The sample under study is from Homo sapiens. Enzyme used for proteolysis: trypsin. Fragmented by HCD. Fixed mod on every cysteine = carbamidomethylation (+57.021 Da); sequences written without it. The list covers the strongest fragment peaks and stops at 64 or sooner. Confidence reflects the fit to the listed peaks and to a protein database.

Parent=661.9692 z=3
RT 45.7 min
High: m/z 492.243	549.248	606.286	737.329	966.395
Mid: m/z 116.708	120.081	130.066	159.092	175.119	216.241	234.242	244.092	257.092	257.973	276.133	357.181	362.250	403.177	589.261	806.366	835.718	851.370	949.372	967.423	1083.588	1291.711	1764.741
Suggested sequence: WSFQLNELDNMNSTER
Match probability: 90%
Competing matches: n/a
Modified residues: none
Precursor mass error: +3.3 ppm
Backbone bonds with an ion: 7 of 15
Protein match: AT-rich interactive domain-containing protein 4A (ARID4A, P29374)
Organism: Homo sapiens
Annotation:
| m/z | ion |
|---|---|
| 120.081 | F immonium |
| 159.092 | W immonium |
| 175.119 | y1 |
| 244.092 | internal NE |
| 276.133 | internal FQ |
| 357.181 | internal LNE |
| 403.177 | b3-H2O |
| 492.243 | y4 |
| 549.248 | b4 |
| 589.261 | y5-NH3 |
| 606.286 | y5 |
| 737.329 | y6 |
| 851.370 | y7 |
| 949.372 | y8-NH3 |
| 966.395 | y8 |